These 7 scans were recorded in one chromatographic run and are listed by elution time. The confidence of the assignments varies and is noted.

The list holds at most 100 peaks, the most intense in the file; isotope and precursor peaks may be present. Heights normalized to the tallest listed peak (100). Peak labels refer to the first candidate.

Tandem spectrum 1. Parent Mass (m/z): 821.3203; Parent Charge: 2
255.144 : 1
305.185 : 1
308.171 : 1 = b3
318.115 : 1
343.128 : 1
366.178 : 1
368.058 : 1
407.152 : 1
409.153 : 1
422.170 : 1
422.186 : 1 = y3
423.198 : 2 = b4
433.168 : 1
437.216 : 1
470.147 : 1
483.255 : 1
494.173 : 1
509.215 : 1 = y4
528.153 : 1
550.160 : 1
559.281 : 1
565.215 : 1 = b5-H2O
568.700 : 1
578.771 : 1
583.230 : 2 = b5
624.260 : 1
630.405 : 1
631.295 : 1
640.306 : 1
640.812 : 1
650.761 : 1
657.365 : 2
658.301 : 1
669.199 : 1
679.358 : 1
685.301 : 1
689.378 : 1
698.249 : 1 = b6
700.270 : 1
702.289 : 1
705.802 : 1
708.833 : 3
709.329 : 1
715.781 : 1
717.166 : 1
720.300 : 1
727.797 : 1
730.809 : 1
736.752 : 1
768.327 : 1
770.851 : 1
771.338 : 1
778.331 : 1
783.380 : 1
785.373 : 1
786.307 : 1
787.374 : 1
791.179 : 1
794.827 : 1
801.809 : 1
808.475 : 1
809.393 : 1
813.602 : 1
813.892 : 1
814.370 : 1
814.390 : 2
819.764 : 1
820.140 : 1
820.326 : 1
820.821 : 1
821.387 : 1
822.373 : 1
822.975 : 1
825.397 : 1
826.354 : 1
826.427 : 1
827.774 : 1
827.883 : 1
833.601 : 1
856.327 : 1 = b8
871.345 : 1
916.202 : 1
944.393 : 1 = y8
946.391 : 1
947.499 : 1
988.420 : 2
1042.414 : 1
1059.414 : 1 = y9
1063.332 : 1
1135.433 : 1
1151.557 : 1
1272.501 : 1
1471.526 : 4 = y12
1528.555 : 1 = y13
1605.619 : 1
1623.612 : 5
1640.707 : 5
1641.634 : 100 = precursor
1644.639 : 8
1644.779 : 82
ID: LGHDC[+57.0215]DGTYNSSC[+57.0215]R, probability 90%

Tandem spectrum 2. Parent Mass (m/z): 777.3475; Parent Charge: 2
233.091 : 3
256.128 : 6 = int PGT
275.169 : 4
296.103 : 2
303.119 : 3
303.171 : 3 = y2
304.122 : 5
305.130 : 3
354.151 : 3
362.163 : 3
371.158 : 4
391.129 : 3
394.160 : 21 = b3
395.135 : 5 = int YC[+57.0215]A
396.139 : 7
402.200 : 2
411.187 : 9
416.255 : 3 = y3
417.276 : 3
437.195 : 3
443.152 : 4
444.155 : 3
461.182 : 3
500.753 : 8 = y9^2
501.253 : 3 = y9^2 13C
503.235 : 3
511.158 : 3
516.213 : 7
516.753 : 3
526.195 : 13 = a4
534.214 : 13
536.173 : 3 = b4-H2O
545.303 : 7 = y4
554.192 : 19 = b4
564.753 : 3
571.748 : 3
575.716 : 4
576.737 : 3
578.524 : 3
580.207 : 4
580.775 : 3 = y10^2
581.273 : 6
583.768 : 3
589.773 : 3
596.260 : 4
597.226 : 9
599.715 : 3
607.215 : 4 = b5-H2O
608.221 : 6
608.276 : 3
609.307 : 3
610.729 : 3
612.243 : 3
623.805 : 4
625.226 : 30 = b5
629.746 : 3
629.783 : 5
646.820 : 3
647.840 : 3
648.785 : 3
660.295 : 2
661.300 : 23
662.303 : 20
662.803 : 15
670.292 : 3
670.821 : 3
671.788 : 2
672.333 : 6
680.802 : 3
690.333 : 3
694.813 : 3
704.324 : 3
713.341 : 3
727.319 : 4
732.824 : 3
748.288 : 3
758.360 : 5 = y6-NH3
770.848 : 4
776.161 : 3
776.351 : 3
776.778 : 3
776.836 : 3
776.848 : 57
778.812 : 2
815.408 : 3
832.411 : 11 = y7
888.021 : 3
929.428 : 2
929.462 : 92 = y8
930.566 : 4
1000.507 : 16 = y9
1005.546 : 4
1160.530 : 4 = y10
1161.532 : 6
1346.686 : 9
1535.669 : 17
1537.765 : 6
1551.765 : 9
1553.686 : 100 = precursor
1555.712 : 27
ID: TEYC[+57.0215]APGTEELQR, probability 99%

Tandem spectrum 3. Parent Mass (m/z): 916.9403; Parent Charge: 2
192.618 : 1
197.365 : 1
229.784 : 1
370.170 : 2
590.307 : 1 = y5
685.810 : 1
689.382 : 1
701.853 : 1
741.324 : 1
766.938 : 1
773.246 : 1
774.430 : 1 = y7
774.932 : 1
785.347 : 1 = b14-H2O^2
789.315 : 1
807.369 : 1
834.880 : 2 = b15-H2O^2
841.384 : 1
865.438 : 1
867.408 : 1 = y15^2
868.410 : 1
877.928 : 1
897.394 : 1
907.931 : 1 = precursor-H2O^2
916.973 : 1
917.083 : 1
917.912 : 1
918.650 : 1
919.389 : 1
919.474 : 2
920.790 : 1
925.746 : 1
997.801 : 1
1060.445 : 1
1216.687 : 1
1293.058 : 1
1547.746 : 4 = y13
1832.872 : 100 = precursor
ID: VADWNSDRDALEQSVK, probability 60%

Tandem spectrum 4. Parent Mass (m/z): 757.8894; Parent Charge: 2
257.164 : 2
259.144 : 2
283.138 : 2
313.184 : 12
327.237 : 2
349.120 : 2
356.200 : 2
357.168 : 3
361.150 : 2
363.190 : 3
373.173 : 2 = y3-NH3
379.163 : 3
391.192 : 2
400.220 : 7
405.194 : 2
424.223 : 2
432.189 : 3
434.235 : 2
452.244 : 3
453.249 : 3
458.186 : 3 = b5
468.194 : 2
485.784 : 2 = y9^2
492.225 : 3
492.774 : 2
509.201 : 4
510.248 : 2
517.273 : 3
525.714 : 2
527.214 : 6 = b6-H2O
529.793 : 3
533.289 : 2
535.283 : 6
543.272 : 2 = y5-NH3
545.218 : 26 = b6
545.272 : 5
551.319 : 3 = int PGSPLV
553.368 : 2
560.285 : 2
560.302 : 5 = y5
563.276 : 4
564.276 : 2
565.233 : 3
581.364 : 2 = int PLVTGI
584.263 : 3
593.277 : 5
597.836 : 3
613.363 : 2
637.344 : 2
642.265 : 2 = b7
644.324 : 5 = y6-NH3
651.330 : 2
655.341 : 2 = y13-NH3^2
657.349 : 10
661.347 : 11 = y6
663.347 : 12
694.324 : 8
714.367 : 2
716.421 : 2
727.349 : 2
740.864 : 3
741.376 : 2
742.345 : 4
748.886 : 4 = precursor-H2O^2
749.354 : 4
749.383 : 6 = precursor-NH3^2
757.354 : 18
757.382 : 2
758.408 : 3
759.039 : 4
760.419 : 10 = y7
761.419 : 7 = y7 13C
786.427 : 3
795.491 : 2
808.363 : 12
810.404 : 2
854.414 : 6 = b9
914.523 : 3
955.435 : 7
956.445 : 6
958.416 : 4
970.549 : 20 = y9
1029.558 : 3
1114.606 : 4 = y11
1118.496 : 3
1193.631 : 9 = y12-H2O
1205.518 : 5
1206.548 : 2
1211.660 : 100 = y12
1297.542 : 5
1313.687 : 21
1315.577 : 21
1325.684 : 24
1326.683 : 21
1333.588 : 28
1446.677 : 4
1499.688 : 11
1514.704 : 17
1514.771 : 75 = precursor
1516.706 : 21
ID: TSDPGSPLVTGIDQK, probability 99%

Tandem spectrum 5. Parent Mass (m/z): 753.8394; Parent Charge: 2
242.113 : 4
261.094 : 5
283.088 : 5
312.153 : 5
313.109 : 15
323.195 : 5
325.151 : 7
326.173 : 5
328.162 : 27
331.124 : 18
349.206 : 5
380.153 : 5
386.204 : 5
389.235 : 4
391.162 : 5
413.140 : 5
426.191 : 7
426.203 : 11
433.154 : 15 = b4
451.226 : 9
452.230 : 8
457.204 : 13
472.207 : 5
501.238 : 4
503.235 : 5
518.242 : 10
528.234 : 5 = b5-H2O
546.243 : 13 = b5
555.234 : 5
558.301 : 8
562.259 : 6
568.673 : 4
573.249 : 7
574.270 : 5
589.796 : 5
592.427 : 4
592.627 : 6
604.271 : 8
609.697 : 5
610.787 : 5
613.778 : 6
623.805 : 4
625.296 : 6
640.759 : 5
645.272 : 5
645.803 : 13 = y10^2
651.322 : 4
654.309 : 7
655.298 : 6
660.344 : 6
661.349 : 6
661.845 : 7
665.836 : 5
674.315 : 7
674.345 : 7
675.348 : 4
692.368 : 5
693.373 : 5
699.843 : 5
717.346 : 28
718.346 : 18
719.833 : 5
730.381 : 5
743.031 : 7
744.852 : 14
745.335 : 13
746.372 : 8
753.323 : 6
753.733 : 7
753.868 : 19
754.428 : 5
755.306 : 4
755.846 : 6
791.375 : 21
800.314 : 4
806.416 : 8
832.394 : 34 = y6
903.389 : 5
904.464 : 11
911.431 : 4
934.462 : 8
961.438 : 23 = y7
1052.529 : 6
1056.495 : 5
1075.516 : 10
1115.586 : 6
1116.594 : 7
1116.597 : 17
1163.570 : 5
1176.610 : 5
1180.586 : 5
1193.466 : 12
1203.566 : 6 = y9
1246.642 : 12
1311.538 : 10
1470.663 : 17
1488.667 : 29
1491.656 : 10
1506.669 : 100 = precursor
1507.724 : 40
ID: TDSELENDELWR, probability 90%

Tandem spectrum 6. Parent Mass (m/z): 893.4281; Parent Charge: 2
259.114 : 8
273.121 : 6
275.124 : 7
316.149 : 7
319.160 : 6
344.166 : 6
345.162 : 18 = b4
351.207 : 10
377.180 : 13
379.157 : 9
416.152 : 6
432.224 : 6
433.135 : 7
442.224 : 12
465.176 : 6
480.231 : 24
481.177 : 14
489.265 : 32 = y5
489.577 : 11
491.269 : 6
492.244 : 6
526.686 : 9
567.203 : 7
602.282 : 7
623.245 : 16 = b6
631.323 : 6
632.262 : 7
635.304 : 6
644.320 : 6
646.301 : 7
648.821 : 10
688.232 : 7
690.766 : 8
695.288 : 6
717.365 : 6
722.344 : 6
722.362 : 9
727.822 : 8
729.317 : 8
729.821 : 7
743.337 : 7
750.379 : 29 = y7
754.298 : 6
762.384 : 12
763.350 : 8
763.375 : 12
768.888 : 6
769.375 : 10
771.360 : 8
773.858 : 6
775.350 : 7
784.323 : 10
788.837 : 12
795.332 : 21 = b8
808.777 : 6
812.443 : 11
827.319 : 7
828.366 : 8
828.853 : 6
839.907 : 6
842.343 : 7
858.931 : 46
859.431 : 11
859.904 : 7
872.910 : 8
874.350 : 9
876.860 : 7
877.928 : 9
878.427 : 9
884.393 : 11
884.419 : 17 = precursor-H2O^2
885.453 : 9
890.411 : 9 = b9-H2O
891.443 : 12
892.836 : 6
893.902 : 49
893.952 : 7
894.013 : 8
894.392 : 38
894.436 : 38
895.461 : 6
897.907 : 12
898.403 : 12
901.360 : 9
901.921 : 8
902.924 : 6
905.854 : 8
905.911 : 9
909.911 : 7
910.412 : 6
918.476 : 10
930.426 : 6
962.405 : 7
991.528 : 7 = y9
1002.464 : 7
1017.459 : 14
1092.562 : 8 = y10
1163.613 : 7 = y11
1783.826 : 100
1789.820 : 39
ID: AAMAYDATLQFNPSSAK, probability 90%

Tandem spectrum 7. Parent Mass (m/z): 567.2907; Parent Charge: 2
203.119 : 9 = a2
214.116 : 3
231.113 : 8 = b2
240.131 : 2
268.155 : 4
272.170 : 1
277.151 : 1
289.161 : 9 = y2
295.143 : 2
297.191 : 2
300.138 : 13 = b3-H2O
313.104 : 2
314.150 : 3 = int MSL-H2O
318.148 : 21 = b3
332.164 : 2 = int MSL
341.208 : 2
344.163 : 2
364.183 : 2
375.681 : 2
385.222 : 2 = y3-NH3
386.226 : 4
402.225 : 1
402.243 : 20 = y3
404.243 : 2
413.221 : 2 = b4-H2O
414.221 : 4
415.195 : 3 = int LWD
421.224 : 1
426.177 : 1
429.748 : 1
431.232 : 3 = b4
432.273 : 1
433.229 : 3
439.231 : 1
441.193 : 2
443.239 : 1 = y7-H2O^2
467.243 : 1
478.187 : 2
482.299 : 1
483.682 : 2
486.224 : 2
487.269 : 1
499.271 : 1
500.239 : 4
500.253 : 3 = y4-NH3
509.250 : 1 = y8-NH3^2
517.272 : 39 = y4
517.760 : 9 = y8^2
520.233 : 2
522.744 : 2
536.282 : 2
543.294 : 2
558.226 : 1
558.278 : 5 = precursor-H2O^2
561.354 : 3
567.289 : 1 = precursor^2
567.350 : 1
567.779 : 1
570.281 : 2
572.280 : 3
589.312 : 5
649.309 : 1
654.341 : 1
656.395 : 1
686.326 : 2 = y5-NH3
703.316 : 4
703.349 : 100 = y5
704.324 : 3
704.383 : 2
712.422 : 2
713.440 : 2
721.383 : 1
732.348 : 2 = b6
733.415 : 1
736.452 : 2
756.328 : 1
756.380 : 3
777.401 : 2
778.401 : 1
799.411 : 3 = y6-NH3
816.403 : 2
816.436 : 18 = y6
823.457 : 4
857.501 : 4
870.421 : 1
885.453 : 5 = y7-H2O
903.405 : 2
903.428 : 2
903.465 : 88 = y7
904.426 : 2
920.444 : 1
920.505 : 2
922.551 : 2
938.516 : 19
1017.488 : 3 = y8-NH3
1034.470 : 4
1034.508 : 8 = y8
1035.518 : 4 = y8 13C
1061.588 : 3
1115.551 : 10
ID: VMSLWDLNR, probability 99%

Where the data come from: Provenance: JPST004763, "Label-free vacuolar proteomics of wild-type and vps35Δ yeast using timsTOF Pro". The analysed material came from Saccharomyces cerevisiae. Vacuoles were isolated from wild-type and vps35 deletion Saccharomyces cerevisiae grown to stationary phase and analysed by label-free proteomics. The aim was to identify retromer cargoes that accumulate in vacuoles when the retromer subunit Vps35 is missing. Conditions of this sample: strain: BY4741; material: isolated vacuoles; genotype: vps35 deletion; time: stationary phase. The peptides come from proteins digested with trypsin. Instrument | timsTOF Pro.